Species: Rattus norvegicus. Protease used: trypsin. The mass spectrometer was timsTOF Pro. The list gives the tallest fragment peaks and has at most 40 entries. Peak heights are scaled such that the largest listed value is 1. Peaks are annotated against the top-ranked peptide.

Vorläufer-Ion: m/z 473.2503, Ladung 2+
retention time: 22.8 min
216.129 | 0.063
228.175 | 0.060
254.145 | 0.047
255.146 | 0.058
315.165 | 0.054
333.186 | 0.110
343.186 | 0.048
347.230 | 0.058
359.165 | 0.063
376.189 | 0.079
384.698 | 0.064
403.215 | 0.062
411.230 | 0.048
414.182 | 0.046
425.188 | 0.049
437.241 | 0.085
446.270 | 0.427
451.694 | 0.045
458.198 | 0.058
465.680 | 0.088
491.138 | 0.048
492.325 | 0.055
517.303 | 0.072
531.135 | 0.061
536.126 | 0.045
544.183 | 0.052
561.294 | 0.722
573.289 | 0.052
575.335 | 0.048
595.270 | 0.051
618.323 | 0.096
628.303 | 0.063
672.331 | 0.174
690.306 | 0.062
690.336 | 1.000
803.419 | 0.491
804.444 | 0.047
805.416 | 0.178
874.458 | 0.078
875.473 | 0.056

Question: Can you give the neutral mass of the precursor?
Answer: Neutral mass: 944.486 Da; formula: (m/z − 1.00728) × 2.

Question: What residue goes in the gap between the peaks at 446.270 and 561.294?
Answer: The distance between the peaks is 115.024, which fits the residue mass of aspartate (D), 115.027.

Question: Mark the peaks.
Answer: 333.186 y3 +TGR; 446.270 y4 +L; 561.294 y5 +D; 690.336 y6 +E; 803.419 y7 +L; 874.458 y8 +A; 672.331 y6-H2O

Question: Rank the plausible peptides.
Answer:
#1 AALEDLTGR | secure, 99%